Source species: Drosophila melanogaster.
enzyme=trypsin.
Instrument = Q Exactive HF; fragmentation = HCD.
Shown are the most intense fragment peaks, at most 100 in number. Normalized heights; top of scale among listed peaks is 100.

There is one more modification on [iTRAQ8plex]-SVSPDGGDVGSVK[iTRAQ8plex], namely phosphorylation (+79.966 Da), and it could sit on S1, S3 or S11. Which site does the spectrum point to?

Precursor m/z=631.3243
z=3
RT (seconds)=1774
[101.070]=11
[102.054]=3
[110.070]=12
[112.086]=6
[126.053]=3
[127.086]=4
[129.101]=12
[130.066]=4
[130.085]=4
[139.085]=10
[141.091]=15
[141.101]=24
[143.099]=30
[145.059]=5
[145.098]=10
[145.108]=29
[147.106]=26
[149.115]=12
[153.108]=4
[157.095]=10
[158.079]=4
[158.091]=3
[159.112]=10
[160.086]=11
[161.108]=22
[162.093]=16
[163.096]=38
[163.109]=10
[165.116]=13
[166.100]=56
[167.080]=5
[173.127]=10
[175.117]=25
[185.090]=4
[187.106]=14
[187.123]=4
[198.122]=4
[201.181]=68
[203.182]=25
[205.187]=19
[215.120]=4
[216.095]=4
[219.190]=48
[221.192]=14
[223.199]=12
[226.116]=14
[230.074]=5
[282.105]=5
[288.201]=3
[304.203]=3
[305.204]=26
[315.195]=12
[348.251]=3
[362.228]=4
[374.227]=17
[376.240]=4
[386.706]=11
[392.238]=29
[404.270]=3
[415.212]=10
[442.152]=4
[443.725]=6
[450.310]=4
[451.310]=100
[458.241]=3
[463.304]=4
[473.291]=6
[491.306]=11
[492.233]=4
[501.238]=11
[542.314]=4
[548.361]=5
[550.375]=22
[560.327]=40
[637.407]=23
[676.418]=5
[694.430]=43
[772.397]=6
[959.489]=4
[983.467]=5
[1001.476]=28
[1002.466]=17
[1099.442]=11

The site is S3, and the peptide is written [iTRAQ8plex]-SVS[Phospho]PDGGDVGSVK[iTRAQ8plex]. Ion evidence (b1 at 392.238 and b2 at 491.306) fits S3, not S1. y3 at 637.407, y4 at 694.430 and b8 at 1099.442 will fit S3 but will not fit S11.

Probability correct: 99%
Annotation:
mz,ion
451.310,y1
694.430,y4
560.327,b3-H3PO4
392.238,b1
1001.476,b8-H3PO4
637.407,y3
550.375,y2
1099.442,b8
491.306,b2
772.397,b5-H3PO4
473.291,b2-H2O
676.418,y4-H2O
230.074,DGG internal
442.152,PDGGD internal